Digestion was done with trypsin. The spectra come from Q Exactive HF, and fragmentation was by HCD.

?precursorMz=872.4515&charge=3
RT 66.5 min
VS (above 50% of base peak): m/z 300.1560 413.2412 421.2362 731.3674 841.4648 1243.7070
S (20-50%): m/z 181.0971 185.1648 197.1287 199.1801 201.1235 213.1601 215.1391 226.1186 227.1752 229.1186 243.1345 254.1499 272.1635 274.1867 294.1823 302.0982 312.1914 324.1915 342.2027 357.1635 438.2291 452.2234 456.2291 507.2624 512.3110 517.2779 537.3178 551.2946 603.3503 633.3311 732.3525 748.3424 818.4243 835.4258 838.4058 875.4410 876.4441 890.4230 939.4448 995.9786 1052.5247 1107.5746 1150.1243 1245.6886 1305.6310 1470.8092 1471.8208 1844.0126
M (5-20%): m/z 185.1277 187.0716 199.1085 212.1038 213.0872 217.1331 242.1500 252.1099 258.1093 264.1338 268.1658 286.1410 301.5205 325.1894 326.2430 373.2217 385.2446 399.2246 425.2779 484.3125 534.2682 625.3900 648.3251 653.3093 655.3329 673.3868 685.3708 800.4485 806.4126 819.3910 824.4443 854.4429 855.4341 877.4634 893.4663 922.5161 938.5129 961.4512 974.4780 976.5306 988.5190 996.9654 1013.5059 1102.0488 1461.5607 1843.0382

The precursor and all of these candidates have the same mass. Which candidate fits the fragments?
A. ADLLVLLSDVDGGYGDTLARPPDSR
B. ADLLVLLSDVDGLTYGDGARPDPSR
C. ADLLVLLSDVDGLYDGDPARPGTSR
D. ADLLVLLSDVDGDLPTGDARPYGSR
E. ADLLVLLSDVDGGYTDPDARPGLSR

ADLLVLLSDVDGLYDGDPARPGTSR (C). Matched b and y ions by option: 12 for A, 13 for B, 17 for C, 12 for D and 11 for E.

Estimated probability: 0.99
Fragment annotation:
y5: 517.2779
y6: 673.3868
y8: 841.4648
y8²⁺: 421.2362
y10: 1013.5059
y10²⁺: 507.2624
y14²⁺: 731.3674
y16²⁺: 838.4058
y18²⁺: 939.4448
y19²⁺: 995.9786
y20²⁺: 1052.5247
y21²⁺: 1102.0488
b2: 187.0716
b3: 300.1560
b4: 413.2412
b5: 512.3110
b6: 625.3900
y8-NH3: 824.4443
b9-H2O: 922.5161
a3: 272.1635
a4: 385.2446
a5: 484.3125
internal-DGL: 286.1410
internal-LLV: 326.2430
internal-DLL: 342.2027